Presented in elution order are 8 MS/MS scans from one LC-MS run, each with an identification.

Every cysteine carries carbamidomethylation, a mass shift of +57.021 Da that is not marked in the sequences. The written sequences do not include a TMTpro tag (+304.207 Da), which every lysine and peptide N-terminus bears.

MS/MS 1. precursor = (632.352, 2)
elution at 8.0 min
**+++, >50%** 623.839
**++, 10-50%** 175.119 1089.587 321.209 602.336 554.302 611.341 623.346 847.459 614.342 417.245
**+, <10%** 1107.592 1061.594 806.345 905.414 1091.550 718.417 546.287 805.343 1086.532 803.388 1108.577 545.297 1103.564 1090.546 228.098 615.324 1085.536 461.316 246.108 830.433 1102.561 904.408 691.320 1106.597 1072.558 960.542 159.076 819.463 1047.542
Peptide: RQEELER (fairly confident)
Mods: only the fixed ones; Residues the ladder does not order: Q2-E3
Matched peaks:
175.12 y1
417.25 y3
461.32 b1
545.30 b6(2+)
546.29 y4
623.35 precursor-18(2+)
623.84 precursor-17(2+)
718.42 b3
803.39 y6
819.46 a4
830.43 b4-17
847.46 b4
960.54 b5
1061.59 a6
1072.56 b6-17
1089.59 b6

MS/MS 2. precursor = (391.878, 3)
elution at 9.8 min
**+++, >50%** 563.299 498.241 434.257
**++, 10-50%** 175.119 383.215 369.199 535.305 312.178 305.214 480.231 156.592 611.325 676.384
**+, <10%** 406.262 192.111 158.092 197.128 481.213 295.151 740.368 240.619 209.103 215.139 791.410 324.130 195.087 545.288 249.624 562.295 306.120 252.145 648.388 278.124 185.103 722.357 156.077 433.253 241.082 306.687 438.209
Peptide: EEIDAHR (fairly confident)
Mods: only the fixed ones; Residues the ladder does not order: none
Matched peaks:
156.59 y2(2+)
158.09 y1-17
175.12 y1
192.11 y3(2+)
209.10 internal AH
240.62 y4-18(2+)
249.62 y4(2+)
295.15 y2-17
305.21 intact tag
312.18 y2
324.13 internal DAH
383.22 y3
406.26 a1
434.26 b1
480.23 y4-18
481.21 y4-17
498.24 y4
535.31 a2
545.29 b2-18
563.30 b2
611.33 y5
648.39 a3
676.38 b3
722.36 y6-18
740.37 y6
791.41 b4

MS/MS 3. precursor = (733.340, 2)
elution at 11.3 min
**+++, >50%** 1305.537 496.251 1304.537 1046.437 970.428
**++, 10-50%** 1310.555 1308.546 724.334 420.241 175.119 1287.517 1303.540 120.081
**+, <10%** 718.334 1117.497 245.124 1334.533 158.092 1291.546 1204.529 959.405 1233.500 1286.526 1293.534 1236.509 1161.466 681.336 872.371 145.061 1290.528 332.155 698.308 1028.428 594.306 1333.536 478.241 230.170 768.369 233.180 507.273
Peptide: DSSSSSDFSSR (confident)
Mods: only the fixed ones; Residues the ladder does not order: S6-D7
Matched peaks:
120.08 imm F
158.09 y1-17
175.12 y1
245.12 y2-17
332.16 y3-17
420.24 b1
478.24 y4-18
496.25 y4
507.27 b2
594.31 b3
681.34 b4
698.31 y6
724.33 precursor-18(2+)
768.37 b5
872.37 y8
959.41 y9
970.43 b7
1028.43 y10-18
1046.44 y10
1117.50 b8
1204.53 b9

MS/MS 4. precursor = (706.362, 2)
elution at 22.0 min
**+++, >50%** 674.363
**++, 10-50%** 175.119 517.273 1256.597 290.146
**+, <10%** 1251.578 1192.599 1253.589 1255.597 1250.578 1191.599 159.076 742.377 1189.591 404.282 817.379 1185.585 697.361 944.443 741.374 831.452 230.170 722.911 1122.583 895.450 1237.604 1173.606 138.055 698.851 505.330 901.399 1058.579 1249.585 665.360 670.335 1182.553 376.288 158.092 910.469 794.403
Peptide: SLCESEQVR (fairly confident)
Mods: only the fixed ones; Residues the ladder does not order: S1-L2, S5-V8
Matched peaks:
158.09 y1-17
175.12 y1
505.33 b2
665.36 b3
697.36 precursor-18(2+)
794.40 b4
1237.60 b8

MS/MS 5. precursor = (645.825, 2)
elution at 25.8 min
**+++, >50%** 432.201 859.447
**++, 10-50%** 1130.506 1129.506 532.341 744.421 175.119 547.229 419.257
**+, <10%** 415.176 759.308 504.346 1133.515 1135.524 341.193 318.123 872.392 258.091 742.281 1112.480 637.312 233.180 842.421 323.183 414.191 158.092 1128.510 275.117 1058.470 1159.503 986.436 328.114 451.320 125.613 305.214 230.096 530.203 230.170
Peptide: NIPDDPCR (confident)
Mods: only the fixed ones; Residues the ladder does not order: P3-D4, P6-C7
Matched peaks:
158.09 y1-17
175.12 y1
230.10 internal PC-28
258.09 internal PC
305.21 intact tag
318.12 y2-17
328.11 internal PDD
414.19 y3-18
415.18 y3-17
419.26 b1
432.20 y3
504.35 a2
530.20 y4-17
532.34 b2
547.23 y4
637.31 precursor-17(2+)
742.28 y6-17
744.42 b4
759.31 y6
842.42 b5-17
859.45 b5
872.39 y7

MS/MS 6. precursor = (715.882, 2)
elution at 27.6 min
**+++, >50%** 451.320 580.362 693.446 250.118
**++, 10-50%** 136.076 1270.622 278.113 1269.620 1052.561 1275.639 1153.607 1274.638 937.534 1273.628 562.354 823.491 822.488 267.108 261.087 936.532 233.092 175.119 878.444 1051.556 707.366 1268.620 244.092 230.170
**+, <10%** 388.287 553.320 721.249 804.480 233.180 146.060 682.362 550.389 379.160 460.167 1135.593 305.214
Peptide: SVEEELHQR (fairly confident)
Mods: only the fixed ones; Residues the ladder does not order: S1-E4, L6-Q8
Matched peaks:
175.12 y1
305.21 intact tag
553.32 y4
682.36 y5
707.37 precursor-17(2+)
878.44 b5

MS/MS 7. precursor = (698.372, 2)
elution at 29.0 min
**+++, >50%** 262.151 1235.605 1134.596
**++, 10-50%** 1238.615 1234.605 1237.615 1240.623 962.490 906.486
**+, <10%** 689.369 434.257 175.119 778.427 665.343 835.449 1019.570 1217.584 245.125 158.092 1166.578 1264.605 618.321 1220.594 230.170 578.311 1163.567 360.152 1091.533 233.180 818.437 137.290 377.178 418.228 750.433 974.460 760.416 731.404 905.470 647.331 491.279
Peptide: EGSSIGAIDSR (confident)
Mods: only the fixed ones; Residues the ladder does not order: none
Matched peaks:
158.09 y1-17
175.12 y1
245.13 y2-17
262.15 y2
360.15 y3-17
377.18 y3
434.26 b1
491.28 b2
578.31 b3
618.32 y6
647.33 b4-18
665.34 b4
689.37 precursor-18(2+)
731.40 y7
750.43 a5
760.42 b5-18
778.43 b5
818.44 y8
835.45 b6
905.47 y9
906.49 b7
962.49 y10
1019.57 b8
1134.60 b9

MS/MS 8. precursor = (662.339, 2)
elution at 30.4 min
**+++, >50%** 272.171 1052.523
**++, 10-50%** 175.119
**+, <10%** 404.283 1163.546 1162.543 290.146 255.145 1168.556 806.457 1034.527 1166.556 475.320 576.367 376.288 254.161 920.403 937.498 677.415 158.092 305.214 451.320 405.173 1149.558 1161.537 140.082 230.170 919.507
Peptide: VSLAEDDDR (confident)
Mods: only the fixed ones; Residues the ladder does not order: S2-D6
Matched peaks:
158.09 y1-17
175.12 y1
290.15 y2
305.21 intact tag
376.29 a1
404.28 b1
405.17 y3
919.51 b6
920.40 y8
1034.53 b7
1149.56 b8
Likely interfering peptide: VATTEMDPR (2+, m/z 662.35): y2 272.17, b2 475.32, b3 576.37, b4 677.42, b5 806.46, b6 937.50, b7 1052.52

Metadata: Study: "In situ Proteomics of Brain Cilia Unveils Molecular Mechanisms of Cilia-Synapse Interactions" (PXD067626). Species: Mus musculus. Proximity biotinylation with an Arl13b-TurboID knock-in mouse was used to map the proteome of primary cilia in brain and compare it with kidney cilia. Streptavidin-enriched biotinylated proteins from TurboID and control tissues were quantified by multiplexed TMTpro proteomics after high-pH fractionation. Sample conditions: extract: streptavidin-enriched biotinylated proteins; fraction: fraction 1. The peptides come from proteins digested with trypsin. Frag. method: HCD.